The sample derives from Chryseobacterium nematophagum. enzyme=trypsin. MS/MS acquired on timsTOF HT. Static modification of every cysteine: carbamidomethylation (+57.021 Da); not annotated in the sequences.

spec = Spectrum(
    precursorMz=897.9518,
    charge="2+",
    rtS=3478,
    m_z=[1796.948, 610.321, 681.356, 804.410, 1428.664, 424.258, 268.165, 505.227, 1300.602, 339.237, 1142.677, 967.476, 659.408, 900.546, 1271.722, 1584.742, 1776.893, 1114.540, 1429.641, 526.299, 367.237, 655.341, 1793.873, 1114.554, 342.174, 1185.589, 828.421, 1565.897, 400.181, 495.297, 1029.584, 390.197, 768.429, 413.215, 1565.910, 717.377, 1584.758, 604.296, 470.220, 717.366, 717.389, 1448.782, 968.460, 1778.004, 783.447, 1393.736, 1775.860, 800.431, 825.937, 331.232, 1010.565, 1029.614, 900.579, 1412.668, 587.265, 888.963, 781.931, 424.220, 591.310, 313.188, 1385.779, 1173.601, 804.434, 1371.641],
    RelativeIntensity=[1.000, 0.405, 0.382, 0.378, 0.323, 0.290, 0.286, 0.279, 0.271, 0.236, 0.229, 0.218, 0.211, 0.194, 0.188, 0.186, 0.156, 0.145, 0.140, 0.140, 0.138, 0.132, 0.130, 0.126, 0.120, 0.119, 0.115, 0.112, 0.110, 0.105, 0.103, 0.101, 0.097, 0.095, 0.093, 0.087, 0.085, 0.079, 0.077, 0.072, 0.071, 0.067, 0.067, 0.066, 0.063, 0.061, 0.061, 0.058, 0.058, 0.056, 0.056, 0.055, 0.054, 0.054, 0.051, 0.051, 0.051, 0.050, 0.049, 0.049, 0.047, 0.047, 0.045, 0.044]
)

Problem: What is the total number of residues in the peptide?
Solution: Residues: 17.

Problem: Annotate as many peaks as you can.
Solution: y3 +NEK at 390.197, y4 +D at 505.227, y5 +V at 604.296, y6 +L at 717.377, y7 +S at 804.410, y8 +Y at 967.476, y9 +F at 1114.540, y10 +A at 1185.589, y11 +D at 1300.602, b6 at 495.297, b7 +D at 610.321, b8 +A at 681.356, b9 +F at 828.421, y5-NH3 at 587.265, b12-H2O at 1173.601, a9 at 800.431

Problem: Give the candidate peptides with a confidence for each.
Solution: ALGVGPDAFYSLVDNEK [high, 99%]

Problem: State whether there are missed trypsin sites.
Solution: No site was missed.